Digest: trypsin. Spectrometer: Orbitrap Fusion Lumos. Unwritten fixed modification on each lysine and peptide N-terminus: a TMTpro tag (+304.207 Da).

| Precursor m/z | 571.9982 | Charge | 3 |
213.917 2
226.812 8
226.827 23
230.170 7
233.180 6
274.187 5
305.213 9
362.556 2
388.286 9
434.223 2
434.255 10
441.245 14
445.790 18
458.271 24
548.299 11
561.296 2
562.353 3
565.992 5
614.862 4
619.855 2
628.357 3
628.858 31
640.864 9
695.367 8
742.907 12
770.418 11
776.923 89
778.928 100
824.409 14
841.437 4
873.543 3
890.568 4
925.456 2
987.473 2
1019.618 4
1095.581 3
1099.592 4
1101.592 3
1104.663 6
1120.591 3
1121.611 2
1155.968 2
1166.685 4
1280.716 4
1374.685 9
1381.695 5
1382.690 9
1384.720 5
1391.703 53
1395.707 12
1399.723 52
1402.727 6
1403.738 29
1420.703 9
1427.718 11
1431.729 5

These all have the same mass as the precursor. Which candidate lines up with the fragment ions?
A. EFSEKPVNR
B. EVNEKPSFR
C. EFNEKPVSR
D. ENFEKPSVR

Which one? D, ENFEKPSVR.

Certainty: 99%
Labelled peaks: 628.86 is b5++; 458.27 is y4; 445.79 is y5++; 824.41 is b4; 441.25 is y4-NH3; 548.30 is b2; 434.26 is b1; 305.21 is intact tag; 640.86 is y8++; 695.37 is b3; 565.99 is precursor-H2O+++; 274.19 is y2; 890.57 is y5; 1019.62 is y6; 1280.72 is y8; 1166.69 is y7; 873.54 is y5-NH3; 619.86 is b5-H2O++